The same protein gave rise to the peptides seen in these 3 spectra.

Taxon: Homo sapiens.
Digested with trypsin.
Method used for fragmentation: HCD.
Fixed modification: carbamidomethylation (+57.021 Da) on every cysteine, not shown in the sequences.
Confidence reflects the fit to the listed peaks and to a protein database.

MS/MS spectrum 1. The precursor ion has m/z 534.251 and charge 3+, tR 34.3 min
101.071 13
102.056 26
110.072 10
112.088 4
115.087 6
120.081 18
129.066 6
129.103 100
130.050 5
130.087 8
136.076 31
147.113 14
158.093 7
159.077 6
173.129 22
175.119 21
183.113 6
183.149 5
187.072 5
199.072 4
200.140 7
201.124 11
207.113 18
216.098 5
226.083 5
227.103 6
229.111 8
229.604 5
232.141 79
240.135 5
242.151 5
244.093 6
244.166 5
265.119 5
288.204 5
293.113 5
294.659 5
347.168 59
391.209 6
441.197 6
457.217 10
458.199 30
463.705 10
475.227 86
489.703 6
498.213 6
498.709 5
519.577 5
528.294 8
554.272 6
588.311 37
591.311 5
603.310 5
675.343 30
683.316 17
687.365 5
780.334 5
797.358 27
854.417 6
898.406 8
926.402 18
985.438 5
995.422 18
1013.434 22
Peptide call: SFRYENESLQN[Deamidated]GR
P(correct): 99%
Peak identities: y1+ +R = 175.12 | y2+ +G = 232.14 | y3+ +N[Deamidated] = 347.17 | y4+ +Q = 475.23 | y5+ +L = 588.31 | y5++ = 294.66 | y6+ +S = 675.34 | b3+ +SFR = 391.21 | b4+ +Y = 554.27 | b5+ +E = 683.32 | b6+ +N = 797.36 | b7+ +E = 926.40 | b7++ = 463.71 | b8+ +S = 1013.43 | y1-NH3+ = 158.09 | y4-H2O+ = 457.22 | y4-NH3+ = 458.20 | y4-NH3++ = 229.60 | b6-NH3+ = 780.33 | b8-H2O+ = 995.42 | b8-H2O++ = 498.21 | b8-NH3++ = 498.71 | a2+ = 207.11 | a7+ = 898.41 | a8+ = 985.44 | internal SL-CO = 173.13 | internal SL-H2O = 183.11 | internal SL = 201.12 | internal EN-CO = 216.10 | internal EN-H2O = 226.08 | internal LQ = 242.15 | internal EN = 244.09 | internal YE-CO = 265.12 | internal YE = 293.11 | immonium Q = 101.07 | immonium E = 102.06 | immonium R-NH3 = 112.09 | immonium F = 120.08 | immonium Y = 136.08

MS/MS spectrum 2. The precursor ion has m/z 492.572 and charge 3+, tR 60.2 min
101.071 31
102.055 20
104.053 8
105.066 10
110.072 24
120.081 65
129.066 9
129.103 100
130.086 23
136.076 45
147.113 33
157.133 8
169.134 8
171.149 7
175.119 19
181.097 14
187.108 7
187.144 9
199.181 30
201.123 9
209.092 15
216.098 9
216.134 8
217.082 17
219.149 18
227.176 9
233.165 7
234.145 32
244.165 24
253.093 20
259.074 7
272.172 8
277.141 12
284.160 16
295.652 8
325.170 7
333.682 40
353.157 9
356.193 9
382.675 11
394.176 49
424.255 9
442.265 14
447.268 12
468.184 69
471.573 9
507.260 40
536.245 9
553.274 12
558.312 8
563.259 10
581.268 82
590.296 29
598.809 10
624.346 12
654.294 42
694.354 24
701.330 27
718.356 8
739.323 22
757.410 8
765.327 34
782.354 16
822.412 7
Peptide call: SQHDILQM[Oxidation]ICSK
P(correct): 99%
Peak identities: y1+ +K = 147.11 | y2+ +S = 234.15 | y3+ +C = 394.18 | y4+ +I = 507.26 | y5+ +M[Oxidation] = 654.29 | y6+ +Q = 782.35 | b2+ +SQ = 216.10 | b3+ +H = 353.16 | b4+ +D = 468.18 | b5+ +I = 581.27 | b6+ +L = 694.35 | b7+ +Q = 822.41 | y1-H2O+ = 129.10 | y1-NH3+ = 130.09 | y2-H2O+ = 216.13 | y5-CH4SO+ = 590.30 | y6-CH4SO+ = 718.36 | y6-NH3+ = 765.33 | y6-H2O++ = 382.68 | y9-H2O++ = 553.27 | b5-H2O+ = 563.26 | internal IL-CO = 199.18 | internal IL = 227.18 | internal HD = 253.09 | immonium Q = 101.07 | immonium M = 104.05 | immonium H = 110.07

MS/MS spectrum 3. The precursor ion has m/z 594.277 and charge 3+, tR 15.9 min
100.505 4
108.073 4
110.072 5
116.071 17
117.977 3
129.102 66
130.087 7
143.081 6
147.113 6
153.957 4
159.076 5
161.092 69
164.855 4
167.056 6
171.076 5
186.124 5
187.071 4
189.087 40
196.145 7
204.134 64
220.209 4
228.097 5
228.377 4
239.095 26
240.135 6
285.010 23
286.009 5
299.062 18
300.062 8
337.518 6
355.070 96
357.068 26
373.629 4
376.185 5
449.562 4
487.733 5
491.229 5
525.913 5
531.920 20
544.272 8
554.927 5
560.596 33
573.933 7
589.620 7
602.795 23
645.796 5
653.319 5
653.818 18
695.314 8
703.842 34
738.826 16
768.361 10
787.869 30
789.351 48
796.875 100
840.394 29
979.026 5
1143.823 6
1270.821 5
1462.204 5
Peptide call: TSGETTHTHREPAGDGK
P(correct): 99%
Peak identities: y1+ +K = 147.11 | y2+ +G = 204.13 | y4+ +GD = 376.19 | y6+ +PA = 544.27 | y11++ = 602.80 | y12++ +T = 653.32 | y13++ +T = 703.84 | y14++ +E = 768.36 | y15++ +G = 796.88 | y16++ +S = 840.39 | y16+++ = 560.60 | b2+ +TS = 189.09 | b15++ = 789.35 | y1-H2O+ = 129.10 | y1-NH3+ = 130.09 | y2-H2O+ = 186.12 | y15-H2O++ = 787.87 | b2-H2O+ = 171.08 | b3-H2O+ = 228.10 | a2+ = 161.09 | internal GE-CO = 159.08 | internal GE = 187.07 | immonium H = 110.07

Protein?
Proliferation marker protein Ki-67 (MKI67, P46013).